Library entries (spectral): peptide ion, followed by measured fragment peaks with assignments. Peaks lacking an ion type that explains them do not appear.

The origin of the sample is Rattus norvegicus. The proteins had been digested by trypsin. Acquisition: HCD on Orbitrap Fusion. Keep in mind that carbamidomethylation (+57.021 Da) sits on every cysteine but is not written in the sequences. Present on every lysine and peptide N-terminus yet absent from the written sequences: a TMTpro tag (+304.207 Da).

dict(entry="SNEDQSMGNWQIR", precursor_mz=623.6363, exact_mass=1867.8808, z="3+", data=[(158.093, 14, "y1-NH3"), (159.092, 42, "W immonium"), (175.119, 68, "y1"), (189.070, 4, "internal-MG"), (198.088, 7, "internal-QS-H2O"), (216.098, 5, "internal-QS"), (226.083, 4, "internal-NE-H2O"), (227.067, 12, "internal-ED-H2O"), (244.093, 15, "internal-NE"), (245.077, 7, "internal-ED"), (271.177, 6, "y2-NH3"), (288.204, 23, "y2"), (303.113, 3, "internal-MGN"), (305.215, 38, "tag ion"), (315.146, 11, "internal-WQ"), (358.151, 6, "internal-GNW"), (392.247, 46, "b1"), (399.236, 10, "y3-NH3"), (416.261, 22, "y3"), (478.296, 5, "a2"), (486.212, 4, "internal-GNWQ"), (488.279, 12, "b2-H2O"), (506.290, 88, "b2"), (585.315, 5, "y4-NH3"), (602.342, 20, "y4"), (607.338, 19, "a3"), (635.333, 63, "b3"), (699.358, 5, "y5-NH3"), (716.385, 5, "y5"), (732.349, 5, "b4-H2O"), (750.360, 62, "b4"), (756.380, 7, "y6-NH3"), (773.407, 100, "y6"), (878.417, 6, "b5"), (904.448, 39, "y7"), (947.438, 14, "b6-H2O"), (965.452, 7, "b6"), (991.480, 41, "y8"), (1119.533, 5, "y9")])
Reliability: 0.99

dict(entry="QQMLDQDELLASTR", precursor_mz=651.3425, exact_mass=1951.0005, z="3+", data=[(158.093, 9, "y1-NH3"), (161.092, 2, "internal-ST-CO"), (175.119, 24, "y1"), (185.129, 2, "internal-LA"), (189.087, 3, "internal-ST"), (199.181, 2, "internal-LL-CO"), (201.124, 2, "internal-LD-CO"), (215.139, 2, "internal-EL-CO"), (216.098, 2, "internal-DQ-CO"), (217.082, 2, "internal-DE-CO"), (227.067, 9, "internal-DE-H2O"), (227.176, 3, "internal-LL"), (229.119, 5, "internal-LD"), (243.134, 4, "internal-EL"), (244.093, 14, "internal-DQ"), (245.077, 11, "internal-DE"), (259.141, 9, "y2-NH3"), (276.167, 8, "y2"), (305.215, 12, "tag ion"), (338.208, 2, "internal-ELL-H2O"), (346.173, 6, "y3-NH3"), (355.125, 2, "internal-QDE-H2O"), (356.219, 2, "internal-ELL"), (358.162, 7, "internal-DEL"), (359.120, 9, "internal-DQD"), (363.199, 16, "y3"), (373.136, 4, "internal-QDE"), (405.279, 7, "a1"), (416.226, 2, "y4-H2O"), (417.210, 4, "y4-NH3"), (433.274, 57, "b1"), (434.237, 33, "y4"), (471.246, 2, "internal-DELL"), (472.205, 2, "internal-LDQD"), (488.164, 4, "internal-DQDE"), (530.295, 3, "y5-NH3"), (533.338, 12, "a2"), (544.306, 3, "b2-NH3"), (547.321, 32, "y5"), (561.333, 100, "b2"), (660.406, 22, "y6"), (664.379, 11, "a3"), (675.347, 5, "b3-NH3"), (692.373, 43, "b3"), (771.437, 7, "y7-H2O"), (777.463, 3, "a4"), (789.448, 21, "y7"), (805.457, 12, "b4"), (904.475, 14, "y8"), (920.485, 10, "b5"), (1014.524, 2, "y9-H2O"), (1015.509, 8, "y9-NH3"), (1032.535, 8, "y9"), (1048.546, 2, "b6"), (1147.561, 12, "y10"), (1163.572, 3, "b7"), (1260.643, 3, "y11")])
Reliability: 0.99

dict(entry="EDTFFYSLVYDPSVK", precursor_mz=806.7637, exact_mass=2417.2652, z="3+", data=[(120.081, 100, "F immonium"), (136.076, 61, "Y immonium"), (167.082, 6, "internal-PS-H2O"), (173.129, 3, "internal-SL-CO"), (183.113, 2, "internal-SL-H2O"), (185.092, 11, "internal-PS"), (201.124, 7, "internal-SL"), (213.087, 2, "internal-DP"), (233.093, 7, "internal-YS-H2O"), (251.103, 3, "internal-YS"), (279.098, 1, "internal-YD"), (305.215, 16, "tag ion"), (367.741, 7, "y4 2+"), (406.262, 2, "a1"), (434.258, 6, "b1"), (451.321, 61, "y1"), (549.285, 14, "b2"), (550.389, 14, "y2"), (632.321, 9, "b3-H2O"), (637.422, 12, "y3"), (650.333, 27, "b3"), (734.475, 44, "y4"), (769.405, 9, "a4"), (779.391, 7, "b4-H2O"), (797.401, 82, "b4"), (849.500, 6, "y5"), (916.475, 7, "a5"), (944.471, 44, "b5"), (1012.566, 3, "y6"), (1079.535, 1, "a6"), (1107.534, 6, "b6"), (1176.555, 23, "b7-H2O"), (1194.562, 7, "b7")])
Reliability: 0.99

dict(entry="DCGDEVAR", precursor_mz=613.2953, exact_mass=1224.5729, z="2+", data=[(143.118, 2, "internal-VA-CO"), (157.109, 2, "y1-H2O"), (158.093, 25, "y1-NH3"), (171.113, 2, "internal-VA"), (173.056, 2, "internal-GD"), (175.119, 91, "y1"), (218.060, 3, "internal-CG"), (229.130, 18, "y2-NH3"), (245.077, 4, "internal-DE"), (246.157, 15, "y2"), (302.099, 2, "internal-GDE"), (333.087, 19, "internal-CGD"), (345.225, 28, "y3"), (420.242, 19, "b1"), (456.257, 9, "y4-H2O"), (457.241, 2, "y4-NH3"), (462.130, 19, "internal-CGDE"), (474.268, 88, "y4"), (572.268, 3, "y5-NH3"), (580.272, 3, "b2"), (589.293, 2, "y5"), (637.295, 7, "b3"), (646.316, 8, "y6"), (752.321, 37, "b4"), (789.320, 11, "y7-NH3"), (806.347, 100, "y7"), (853.368, 9, "a5"), (881.364, 36, "b5"), (980.436, 3, "b6")])
Reliability: 0.99

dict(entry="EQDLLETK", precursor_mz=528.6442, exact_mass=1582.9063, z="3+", data=[(215.139, 2, "internal-LE-CO"), (226.164, 1, "y1 2+"), (243.134, 4, "internal-LE"), (244.093, 1, "internal-QD"), (276.688, 1, "y2 2+"), (305.215, 13, "tag ion"), (406.263, 2, "a1"), (434.258, 21, "b1"), (451.321, 35, "y1"), (552.369, 27, "y2"), (562.317, 11, "b2"), (660.318, 1, "b3-NH3"), (663.401, 7, "y3-H2O"), (677.344, 100, "b3"), (681.412, 14, "y3"), (762.431, 6, "a4"), (790.428, 23, "b4"), (794.492, 1, "y4"), (903.510, 1, "b5")])
Reliability: 0.99